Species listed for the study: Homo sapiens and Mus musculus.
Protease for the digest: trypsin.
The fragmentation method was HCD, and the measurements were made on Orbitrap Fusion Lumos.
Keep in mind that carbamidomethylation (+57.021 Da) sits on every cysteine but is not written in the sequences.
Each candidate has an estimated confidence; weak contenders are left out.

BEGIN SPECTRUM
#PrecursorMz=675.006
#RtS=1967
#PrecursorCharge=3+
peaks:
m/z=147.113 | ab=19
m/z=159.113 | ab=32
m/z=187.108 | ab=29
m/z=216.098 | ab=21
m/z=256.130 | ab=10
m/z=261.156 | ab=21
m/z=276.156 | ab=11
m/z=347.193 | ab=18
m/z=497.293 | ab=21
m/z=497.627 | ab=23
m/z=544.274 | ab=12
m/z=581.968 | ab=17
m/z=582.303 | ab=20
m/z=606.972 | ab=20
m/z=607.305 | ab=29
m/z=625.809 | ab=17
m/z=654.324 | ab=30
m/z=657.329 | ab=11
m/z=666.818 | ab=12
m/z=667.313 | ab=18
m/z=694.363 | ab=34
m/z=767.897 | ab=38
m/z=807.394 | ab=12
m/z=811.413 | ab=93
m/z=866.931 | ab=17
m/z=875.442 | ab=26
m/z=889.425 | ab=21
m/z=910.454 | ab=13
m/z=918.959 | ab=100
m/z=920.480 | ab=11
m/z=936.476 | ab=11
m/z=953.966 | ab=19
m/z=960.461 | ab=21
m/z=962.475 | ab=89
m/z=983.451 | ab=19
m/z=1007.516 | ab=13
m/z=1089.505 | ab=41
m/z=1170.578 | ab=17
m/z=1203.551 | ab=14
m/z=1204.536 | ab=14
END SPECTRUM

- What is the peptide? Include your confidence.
  VSSQSFSEIERQAQVAEK, confident

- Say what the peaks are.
  - y1, 147.113
- a2, 159.113
- b2, 187.108
- SQ internal, 216.098
- b3-H2O, 256.130
- y2, 276.156
- y3, 347.193
- b11²⁺, 625.809
- y12²⁺, 694.363
- y13²⁺, 767.897
- y14²⁺, 811.413
- y15-NH3²⁺, 866.931
- y15²⁺, 875.442
- y16-NH3²⁺, 910.454
- y16²⁺, 918.959
- y17-NH3²⁺, 953.966
- y17²⁺, 962.475